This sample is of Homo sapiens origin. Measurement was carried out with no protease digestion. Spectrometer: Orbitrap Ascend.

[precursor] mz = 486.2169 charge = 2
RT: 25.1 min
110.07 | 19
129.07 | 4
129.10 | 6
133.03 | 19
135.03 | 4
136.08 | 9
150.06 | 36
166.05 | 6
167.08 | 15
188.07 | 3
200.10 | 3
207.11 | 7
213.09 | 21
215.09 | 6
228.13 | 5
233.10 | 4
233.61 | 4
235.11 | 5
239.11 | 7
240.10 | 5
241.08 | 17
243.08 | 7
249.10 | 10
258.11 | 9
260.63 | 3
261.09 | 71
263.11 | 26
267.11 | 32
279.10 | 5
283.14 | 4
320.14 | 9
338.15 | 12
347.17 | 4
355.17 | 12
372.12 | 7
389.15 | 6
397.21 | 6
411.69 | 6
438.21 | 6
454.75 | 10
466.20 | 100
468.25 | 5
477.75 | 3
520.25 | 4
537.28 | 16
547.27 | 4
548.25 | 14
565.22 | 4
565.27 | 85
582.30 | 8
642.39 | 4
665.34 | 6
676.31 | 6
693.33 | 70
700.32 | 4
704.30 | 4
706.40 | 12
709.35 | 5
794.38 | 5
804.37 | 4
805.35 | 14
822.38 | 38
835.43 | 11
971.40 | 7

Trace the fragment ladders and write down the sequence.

Neutral precursor mass: 970.419 Da, from m/z 486.2169 at charge 2+.

b ions read from the N-terminal end; the starting point is a proton (1.007):
b2 267.11: +266.10 = a mass that would fit E + H
b3 338.15: +71.04 = A
b4 466.20: +128.05 = Q
b5 565.27: +99.07 = V
b6 693.33: +128.06 = Q
b7 822.38: +129.05 = E
From the last b ion to the whole peptide (MH+, less water): 131.04 = M

These steps get as far as [266.10 Da]AQVQEM, leaving the gaps open.

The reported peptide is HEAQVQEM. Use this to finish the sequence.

The gap of 266.10 is HE, calculated 266.102.
Peptide mass: 970.418 Da (calculated).

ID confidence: 99%
Annotated peaks: 466.20 -> b4, 565.27 -> b5, 261.09 -> y2-H2O, 693.33 -> b6, 822.38 -> b7, 150.06 -> y1, 267.11 -> b2, 110.07 -> immonium H, 537.28 -> a5, 548.25 -> b5-NH3, 805.35 -> b7-NH3, 338.15 -> b3, 249.10 -> b2-H2O, 320.14 -> b3-H2O, 258.11 -> internal-QE, 239.11 -> a2, 389.15 -> y3-H2O, 676.31 -> b6-NH3, 438.21 -> a4, 411.69 -> b7++, 665.34 -> a6, 279.10 -> y2, 794.38 -> a7, 228.13 -> internal-QV, 240.10 -> internal-QE-H2O, 547.27 -> b5-H2O, 347.17 -> b6++, 283.14 -> b5++, 233.61 -> b4++, 200.10 -> internal-AQ